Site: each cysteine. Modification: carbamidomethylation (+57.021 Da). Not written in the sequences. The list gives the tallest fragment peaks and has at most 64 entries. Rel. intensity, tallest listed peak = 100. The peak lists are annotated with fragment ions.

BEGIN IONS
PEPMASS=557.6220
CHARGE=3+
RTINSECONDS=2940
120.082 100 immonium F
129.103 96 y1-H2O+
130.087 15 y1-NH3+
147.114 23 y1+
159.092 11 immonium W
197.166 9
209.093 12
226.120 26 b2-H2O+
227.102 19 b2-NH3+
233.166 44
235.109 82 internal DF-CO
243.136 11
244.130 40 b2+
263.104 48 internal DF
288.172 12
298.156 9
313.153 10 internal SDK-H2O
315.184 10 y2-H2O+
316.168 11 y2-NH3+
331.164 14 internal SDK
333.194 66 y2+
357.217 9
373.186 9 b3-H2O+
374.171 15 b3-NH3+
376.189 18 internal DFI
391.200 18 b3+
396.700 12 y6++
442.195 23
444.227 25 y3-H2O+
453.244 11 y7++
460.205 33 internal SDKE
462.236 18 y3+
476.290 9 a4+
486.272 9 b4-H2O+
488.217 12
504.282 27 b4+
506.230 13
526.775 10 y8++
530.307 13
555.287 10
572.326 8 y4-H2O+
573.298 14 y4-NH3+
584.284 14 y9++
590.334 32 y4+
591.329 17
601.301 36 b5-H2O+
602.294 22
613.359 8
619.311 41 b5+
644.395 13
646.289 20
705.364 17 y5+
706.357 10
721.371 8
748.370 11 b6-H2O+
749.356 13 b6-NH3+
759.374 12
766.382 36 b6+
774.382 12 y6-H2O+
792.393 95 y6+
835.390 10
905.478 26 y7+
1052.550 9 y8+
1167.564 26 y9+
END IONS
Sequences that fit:
#1 KDFIN[+0.9840]FISDKEWK - secure
Intensity explained: 80%
Backbone bonds with an ion: 11 of 12
From protein: Thioredoxin-related transmembrane protein 1 (TMX1, Q9H3N1)
Residues: 121-133
Organism: Homo sapiens
Neutral mass: 1669.844 Da

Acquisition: Species sampled: Homo sapiens. The protease here was trypsin. For these spectra the fragmentation method was HCD.